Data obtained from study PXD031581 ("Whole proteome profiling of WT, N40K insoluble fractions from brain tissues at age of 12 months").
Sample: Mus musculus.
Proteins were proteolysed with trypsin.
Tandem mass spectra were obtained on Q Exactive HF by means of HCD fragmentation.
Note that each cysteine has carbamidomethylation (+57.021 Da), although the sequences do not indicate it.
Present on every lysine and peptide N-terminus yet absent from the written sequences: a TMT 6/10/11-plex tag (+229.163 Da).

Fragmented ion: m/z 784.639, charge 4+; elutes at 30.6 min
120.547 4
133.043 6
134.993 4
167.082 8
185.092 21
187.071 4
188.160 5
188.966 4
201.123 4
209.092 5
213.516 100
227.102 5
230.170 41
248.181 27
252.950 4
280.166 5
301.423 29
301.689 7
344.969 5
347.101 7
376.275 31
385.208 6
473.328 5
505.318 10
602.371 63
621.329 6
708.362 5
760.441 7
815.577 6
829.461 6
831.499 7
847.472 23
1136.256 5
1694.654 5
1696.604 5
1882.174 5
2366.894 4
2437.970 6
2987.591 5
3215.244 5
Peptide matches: {"KEDGHSESSTCGEEPSISGTPEK": "90%"}
Elemental formula: C121[13C]12H214N31[15N]3O50S | Monoisotopic mass: 3134.5282 Da | Explained intensity: 44% | Backbone bonds with an ion: 8 of 22 | Protein match: Helicase-like transcription factor (Hltf, Q6PCN7) | Residues: 347-369
Annotation: {"133.043": "Imm-C(cam)", "230.170": "whole tag", "301.689": "y3^2", "347.101": "internal CGE", "376.275": "y1", "385.208": "internal PSIS", "505.318": "y2", "602.371": "y3", "621.329": "b7^2", "708.362": "b9^2", "760.441": "y5", "829.461": "y6-H2O", "831.499": "b3", "847.472": "y6"}